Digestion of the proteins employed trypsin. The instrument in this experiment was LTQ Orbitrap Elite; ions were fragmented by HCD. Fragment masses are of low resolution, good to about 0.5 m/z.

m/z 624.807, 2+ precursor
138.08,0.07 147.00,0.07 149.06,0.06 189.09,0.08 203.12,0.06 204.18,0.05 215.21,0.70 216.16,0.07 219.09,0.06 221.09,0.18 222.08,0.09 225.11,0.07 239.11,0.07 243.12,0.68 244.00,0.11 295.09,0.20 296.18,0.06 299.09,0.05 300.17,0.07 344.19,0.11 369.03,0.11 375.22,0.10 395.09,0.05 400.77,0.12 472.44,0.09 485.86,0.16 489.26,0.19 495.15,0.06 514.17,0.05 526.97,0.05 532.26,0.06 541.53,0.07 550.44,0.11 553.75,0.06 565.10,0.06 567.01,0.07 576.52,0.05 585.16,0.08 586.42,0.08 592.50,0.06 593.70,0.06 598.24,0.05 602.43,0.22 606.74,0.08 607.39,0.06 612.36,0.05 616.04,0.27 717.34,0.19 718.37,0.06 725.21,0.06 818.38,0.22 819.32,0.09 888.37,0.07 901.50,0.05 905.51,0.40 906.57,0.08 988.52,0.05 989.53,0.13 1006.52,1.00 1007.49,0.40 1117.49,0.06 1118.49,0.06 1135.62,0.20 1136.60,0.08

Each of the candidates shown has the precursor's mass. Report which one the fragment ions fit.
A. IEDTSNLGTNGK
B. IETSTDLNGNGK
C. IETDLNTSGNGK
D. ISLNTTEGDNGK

The answer is B.

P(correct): 99%
Peak labels:
147.00  y1
204.18  y2
375.22  y4
489.26  y5
602.43  y6
717.34  y7
818.38  y8
905.51  y9
1006.52  y10
1135.62  y11
243.12  b2
344.19  b3
532.26  b5
300.17  y3-H2O
400.77  y8-H2O^2
888.37  y9-NH3
988.52  y10-H2O
989.53  y10-NH3
1117.49  y11-H2O
1118.49  y11-NH3
225.11  b2-H2O
514.17  b5-H2O
215.21  a2
616.04  p-H2O^2
718.37  y7+i
819.32  y8+i
906.57  y9+i
1007.49  y10+i
1136.60  y11+i